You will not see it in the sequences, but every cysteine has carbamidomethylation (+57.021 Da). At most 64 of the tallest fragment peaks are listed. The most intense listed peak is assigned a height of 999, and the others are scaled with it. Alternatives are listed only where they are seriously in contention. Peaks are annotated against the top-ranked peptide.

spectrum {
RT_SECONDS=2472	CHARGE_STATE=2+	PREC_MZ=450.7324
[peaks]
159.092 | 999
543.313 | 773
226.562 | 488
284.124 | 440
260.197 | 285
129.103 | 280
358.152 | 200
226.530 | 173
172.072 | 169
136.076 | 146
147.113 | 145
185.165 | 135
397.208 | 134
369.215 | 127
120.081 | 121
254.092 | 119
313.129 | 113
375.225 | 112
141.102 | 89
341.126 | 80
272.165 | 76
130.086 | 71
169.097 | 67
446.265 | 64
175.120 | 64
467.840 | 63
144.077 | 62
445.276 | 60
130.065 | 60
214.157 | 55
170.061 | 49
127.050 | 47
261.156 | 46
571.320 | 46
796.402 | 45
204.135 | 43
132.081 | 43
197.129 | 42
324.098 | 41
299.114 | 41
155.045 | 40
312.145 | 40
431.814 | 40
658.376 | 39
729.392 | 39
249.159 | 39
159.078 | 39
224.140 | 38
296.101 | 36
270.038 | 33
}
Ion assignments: y1 = 147.11 | y2 = 260.20 | y3 = 375.23 | y4 = 446.27 | y5 = 543.31 | y5^2+ = 272.17 | y6 = 729.39 | b2 = 172.07 | b3 = 358.15 | y1-H2O = 129.10 | y1-NH3 = 130.09 | b2-NH3 = 155.05 | b3-NH3 = 341.13 | a2 = 144.08 | int(PA-CO) = 141.10 | int(PA) = 169.10 | int(PAD) = 284.12 | int(PADL) = 397.21 | imm(W) = 159.09
Candidate sequences:
1. NGWPADLK	confident
Calculated mass: 899.4501 Da
Precursor mass error: +0.1 ppm
Share of listed intensity explained: 63%
Cleavages seen: 6 of 7
Neutral mass: 899.450 Da
Order not shown by the fragments: N1-G2

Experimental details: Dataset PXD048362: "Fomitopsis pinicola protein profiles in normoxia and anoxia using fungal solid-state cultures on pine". The sample originates from Fomitopsis pinicola. Protein digestion was performed with trypsin. Source instrument: Orbitrap Exploris 480.